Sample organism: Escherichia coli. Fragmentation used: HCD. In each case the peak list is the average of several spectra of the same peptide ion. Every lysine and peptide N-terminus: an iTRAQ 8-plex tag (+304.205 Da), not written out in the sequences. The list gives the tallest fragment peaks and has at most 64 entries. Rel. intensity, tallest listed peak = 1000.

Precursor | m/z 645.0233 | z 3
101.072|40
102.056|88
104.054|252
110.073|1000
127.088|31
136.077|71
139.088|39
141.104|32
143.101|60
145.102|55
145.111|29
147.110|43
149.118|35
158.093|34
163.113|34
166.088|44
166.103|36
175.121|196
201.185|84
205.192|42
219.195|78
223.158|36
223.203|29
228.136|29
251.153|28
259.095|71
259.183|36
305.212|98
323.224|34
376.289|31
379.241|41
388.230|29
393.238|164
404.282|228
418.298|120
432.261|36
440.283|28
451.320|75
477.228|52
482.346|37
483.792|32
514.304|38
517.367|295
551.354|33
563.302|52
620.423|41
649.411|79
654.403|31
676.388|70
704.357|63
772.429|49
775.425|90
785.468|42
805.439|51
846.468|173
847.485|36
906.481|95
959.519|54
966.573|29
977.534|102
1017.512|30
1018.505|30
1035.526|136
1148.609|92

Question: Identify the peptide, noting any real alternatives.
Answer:
- VLMHLETELMGTVR | 99%

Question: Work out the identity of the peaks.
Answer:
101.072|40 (unknown)
102.056|88 (imm E)
104.054|252 (imm M)
110.073|1000 (imm H)
127.088|31 (unknown)
136.077|71 (unknown)
139.088|39 (unknown)
141.104|32 (unknown)
143.101|60 (unknown)
145.102|55 (unknown)
145.111|29 (unknown)
147.110|43 (unknown)
149.118|35 (unknown)
158.093|34 (y1-17)
163.113|34 (unknown)
166.088|44 (unknown)
166.103|36 (unknown)
175.121|196 (y1)
201.185|84 (unknown)
205.192|42 (unknown)
219.195|78 (unknown)
223.158|36 (HL-28 internal)
223.203|29 (unknown)
228.136|29 (unknown)
251.153|28 (HL internal)
259.095|71 (unknown)
259.183|36 (unknown)
305.212|98 (whole tag)
323.224|34 (unknown)
376.289|31 (a1)
379.241|41 (unknown)
388.230|29 (unknown)
393.238|164 (b4(2+))
404.282|228 (b1)
418.298|120 (unknown)
432.261|36 (y4)
440.283|28 (unknown)
451.320|75 (unknown)
477.228|52 (unknown)
482.346|37 (unknown)
483.792|32 (unknown)
514.304|38 (b6(2+))
517.367|295 (b2)
551.354|33 (unknown)
563.302|52 (y5)
620.423|41 (a3)
649.411|79 (unknown)
654.403|31 (unknown)
676.388|70 (y6)
704.357|63 (unknown)
772.429|49 (unknown)
775.425|90 (unknown)
785.468|42 (b4)
805.439|51 (y7)
846.468|173 (unknown)
847.485|36 (unknown)
906.481|95 (y8)
959.519|54 (unknown)
966.573|29 (unknown)
977.534|102 (unknown)
1017.512|30 (y9-18)
1018.505|30 (y9-17)
1035.526|136 (y9)
1148.609|92 (y10)

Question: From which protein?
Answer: Protein YhgF (yhgF, P46837), residues 287 to 300.

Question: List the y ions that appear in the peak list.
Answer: y1, y4, y5, y6, y7, y8, y9 and y10.